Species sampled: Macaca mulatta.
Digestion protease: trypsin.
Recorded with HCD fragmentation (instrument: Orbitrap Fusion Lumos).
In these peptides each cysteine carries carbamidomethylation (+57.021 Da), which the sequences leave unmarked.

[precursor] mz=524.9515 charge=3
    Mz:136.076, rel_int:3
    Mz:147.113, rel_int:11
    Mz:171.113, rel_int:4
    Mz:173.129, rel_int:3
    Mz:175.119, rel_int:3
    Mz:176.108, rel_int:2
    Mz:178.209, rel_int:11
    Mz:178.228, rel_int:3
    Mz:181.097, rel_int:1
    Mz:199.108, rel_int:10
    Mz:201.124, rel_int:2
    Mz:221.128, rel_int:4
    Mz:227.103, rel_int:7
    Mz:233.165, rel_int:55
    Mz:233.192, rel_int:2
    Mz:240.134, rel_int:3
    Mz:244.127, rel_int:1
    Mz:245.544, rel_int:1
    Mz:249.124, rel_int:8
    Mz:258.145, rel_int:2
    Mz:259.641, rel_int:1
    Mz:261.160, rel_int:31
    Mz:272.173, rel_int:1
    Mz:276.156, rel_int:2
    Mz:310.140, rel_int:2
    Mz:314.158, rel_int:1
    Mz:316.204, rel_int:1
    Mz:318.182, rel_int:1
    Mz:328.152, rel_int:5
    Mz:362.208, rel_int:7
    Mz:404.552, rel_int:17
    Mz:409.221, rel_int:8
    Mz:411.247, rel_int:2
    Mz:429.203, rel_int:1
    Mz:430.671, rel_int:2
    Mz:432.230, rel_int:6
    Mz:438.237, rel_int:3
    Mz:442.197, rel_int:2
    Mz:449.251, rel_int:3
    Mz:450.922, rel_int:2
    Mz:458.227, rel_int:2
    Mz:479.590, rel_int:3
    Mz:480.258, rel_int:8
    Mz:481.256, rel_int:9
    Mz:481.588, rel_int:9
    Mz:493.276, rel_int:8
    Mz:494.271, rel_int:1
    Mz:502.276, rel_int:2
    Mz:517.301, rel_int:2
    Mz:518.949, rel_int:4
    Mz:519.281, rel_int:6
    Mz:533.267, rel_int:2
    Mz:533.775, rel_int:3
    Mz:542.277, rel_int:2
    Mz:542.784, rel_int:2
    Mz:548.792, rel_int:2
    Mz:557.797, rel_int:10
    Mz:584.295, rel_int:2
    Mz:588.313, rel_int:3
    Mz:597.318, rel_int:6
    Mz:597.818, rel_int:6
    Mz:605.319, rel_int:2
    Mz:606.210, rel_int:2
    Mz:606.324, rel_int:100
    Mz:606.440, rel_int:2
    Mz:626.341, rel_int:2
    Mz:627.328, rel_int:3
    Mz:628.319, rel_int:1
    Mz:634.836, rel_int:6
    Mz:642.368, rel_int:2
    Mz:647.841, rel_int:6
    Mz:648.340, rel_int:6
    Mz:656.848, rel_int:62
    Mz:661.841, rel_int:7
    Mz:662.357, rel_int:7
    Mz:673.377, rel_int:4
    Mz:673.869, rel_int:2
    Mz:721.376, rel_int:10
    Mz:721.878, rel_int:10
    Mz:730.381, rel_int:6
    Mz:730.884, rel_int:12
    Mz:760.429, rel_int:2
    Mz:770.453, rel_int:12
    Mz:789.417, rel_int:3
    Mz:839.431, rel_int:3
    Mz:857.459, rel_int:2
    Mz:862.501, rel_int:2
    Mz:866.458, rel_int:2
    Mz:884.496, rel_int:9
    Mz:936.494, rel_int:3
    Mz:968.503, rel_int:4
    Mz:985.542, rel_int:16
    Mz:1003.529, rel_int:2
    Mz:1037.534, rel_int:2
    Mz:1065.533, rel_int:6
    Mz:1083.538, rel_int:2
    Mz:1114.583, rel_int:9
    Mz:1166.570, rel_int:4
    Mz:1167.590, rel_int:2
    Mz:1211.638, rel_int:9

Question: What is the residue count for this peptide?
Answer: 14 residues.

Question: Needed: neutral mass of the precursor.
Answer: In daltons, 1571.833, from (m/z − 1.00728) × 3.

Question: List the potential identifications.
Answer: IFTPETNPRAGLEK
How sure: 99%

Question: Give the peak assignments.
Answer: 147.11 -> y1, 276.16 -> y2, 517.30 -> y5, 770.45 -> y7, 884.50 -> y8, 985.54 -> y9, 493.28 -> y9++, 1114.58 -> y10, 557.80 -> y10++, 1211.64 -> y11, 606.32 -> y11++, 404.55 -> y11+++, 656.85 -> y12++, 438.24 -> y12+++, 730.38 -> y13++, 261.16 -> b2, 362.21 -> b3, 258.15 -> y2-H2O, 548.79 -> y10-H2O++, 597.32 -> y11-H2O++, 647.84 -> y12-H2O++, 648.34 -> y12-NH3++, 721.38 -> y13-H2O++, 1167.59 -> b11-NH3, 584.30 -> b11-NH3++, 233.17 -> a2, 518.95 -> prec-H2O+++, 519.28 -> prec-NH3+++, 171.11 -> GL internal, 181.10 -> TP-H2O internal, 199.11 -> TP internal, 221.13 -> FT-CO internal, 227.10 -> PE internal, 249.12 -> FT internal, 310.14 -> TPE-H2O internal, 328.15 -> TPE internal, 442.20 -> PETN internal, 597.82 -> y11-H2O++ iso1, 721.88 -> y13-H2O++ iso1